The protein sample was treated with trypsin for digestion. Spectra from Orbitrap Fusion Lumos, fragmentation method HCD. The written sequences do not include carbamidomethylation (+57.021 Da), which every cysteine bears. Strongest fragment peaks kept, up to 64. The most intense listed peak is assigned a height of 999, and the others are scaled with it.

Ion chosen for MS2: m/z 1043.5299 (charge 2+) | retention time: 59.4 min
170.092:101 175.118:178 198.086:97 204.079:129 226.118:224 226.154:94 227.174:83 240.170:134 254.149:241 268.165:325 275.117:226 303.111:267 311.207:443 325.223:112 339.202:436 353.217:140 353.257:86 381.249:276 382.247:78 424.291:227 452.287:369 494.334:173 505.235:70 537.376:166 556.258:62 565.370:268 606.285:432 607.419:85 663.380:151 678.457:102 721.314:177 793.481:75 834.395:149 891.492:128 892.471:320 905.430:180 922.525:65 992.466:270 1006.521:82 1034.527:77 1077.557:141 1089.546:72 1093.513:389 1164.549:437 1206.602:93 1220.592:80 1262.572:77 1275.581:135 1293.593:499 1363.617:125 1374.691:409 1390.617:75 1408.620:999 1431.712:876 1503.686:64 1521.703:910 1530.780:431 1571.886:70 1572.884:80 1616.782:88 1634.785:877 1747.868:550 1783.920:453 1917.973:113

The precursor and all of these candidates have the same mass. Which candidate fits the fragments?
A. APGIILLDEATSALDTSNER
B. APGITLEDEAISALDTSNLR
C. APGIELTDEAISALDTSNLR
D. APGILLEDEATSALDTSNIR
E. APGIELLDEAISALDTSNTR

(A)
b and y ions matched to peaks: 22 for A, 5 for B, 5 for C, 10 for D and 6 for E.

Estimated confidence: 0.90
Fragment matches: 175.118 y1, 505.235 y4, 606.285 y5, 721.314 y6, 834.395 y7, 905.430 y8, 992.466 y9, 1093.513 y10, 1164.549 y11, 1293.593 y12, 1408.620 y13, 1521.703 y14, 1634.785 y15, 1747.868 y16, 1917.973 y18, 226.118 b3, 339.202 b4, 452.287 b5, 565.370 b6, 678.457 b7, 793.481 b8, 922.525 b9, 1275.581 y12-H2O, 1390.617 y13-H2O, 1503.686 y14-H2O, 1616.782 y15-H2O, 311.207 a4, 424.291 a5, 537.376 a6, 1034.527 p-H2O²⁺, 227.174 internal II, 268.165 internal PGI, 381.249 internal PGII, 494.334 internal PGIIL, 607.419 internal PGIILL